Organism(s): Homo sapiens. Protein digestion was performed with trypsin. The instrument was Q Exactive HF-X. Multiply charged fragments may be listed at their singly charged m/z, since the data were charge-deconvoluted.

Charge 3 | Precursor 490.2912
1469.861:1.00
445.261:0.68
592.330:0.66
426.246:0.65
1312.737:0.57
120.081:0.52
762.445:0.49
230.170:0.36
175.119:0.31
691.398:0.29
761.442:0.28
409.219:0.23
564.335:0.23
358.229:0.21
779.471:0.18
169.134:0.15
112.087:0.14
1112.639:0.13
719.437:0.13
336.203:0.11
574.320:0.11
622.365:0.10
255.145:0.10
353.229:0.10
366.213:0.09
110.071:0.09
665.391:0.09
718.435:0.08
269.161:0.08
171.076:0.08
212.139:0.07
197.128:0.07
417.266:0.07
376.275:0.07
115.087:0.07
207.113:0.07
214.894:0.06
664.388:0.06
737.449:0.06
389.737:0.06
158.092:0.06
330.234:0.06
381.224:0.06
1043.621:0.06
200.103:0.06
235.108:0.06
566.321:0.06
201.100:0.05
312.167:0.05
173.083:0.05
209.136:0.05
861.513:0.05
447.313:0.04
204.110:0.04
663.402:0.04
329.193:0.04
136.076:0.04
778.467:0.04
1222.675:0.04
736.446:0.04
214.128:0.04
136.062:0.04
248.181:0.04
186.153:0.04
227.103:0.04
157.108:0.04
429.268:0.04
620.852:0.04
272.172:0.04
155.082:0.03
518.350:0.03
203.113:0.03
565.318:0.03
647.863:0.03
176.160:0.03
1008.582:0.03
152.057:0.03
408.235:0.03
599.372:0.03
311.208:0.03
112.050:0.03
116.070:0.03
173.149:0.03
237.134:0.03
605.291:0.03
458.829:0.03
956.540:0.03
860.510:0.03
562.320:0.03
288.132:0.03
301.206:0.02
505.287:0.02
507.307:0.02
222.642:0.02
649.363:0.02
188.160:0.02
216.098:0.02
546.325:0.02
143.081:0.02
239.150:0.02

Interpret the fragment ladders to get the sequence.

The neutral mass is 1467.852 Da for the 3+ precursor at m/z 490.2912.

y series, read from the C-terminus, beginning at water plus a proton (19.018):
y1 175.119: +156.101 = R
y2 272.172: +97.053 = P
y3 329.193: +57.021 = G
y4 426.246: +97.053 = P
y? 778.467: +352.221 = an open gap
Gap between the last y ion and the whole peptide (MH+): 690.39 = an open gap

The b series is read from the N-terminus and starts from a proton (1.007):
b1 358.229: +357.222 = Q with the terminal +229.16
b2 445.261: +87.032 = S
b3 592.330: +147.069 = F
b4 691.398: +99.068 = V
b? 1043.621: +352.223 = an open gap

Combined: [+229.1629]-QSFV[gap 352.223]PGPR. These steps give only the mass of each gap.

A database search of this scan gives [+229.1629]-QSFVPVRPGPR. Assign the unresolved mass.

352.223 = PVR (calculated 352.222)
The peptide's calculated mass is 1467.851 Da.

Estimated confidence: firm
Annotation:
mz,ion
112.087,imm. R-NH3
120.081,imm. F
155.082,int PG
157.108,y1-H2O
158.092,y1-NH3
169.134,int VP-CO
175.119,y1
197.128,int VP
207.113,int SF-CO
230.170,intact tag
235.108,int SF
255.145,y2-NH3
272.172,y2
312.167,y3-NH3
329.193,y3
330.234,a1
353.229,int PVR
358.229,b1
381.224,y7-NH3^2
389.737,y7^2
408.235,y4-H2O
409.219,y4-NH3
417.266,a2
426.246,y4
445.261,b2
507.307,int PVRPG
564.335,a3
565.318,y5-NH3
574.320,b3-H2O
592.330,b3
663.402,a4
664.388,y6-NH3
691.398,b4
761.442,y7-NH3
778.467,y7
860.510,y8-NH3
1043.621,b7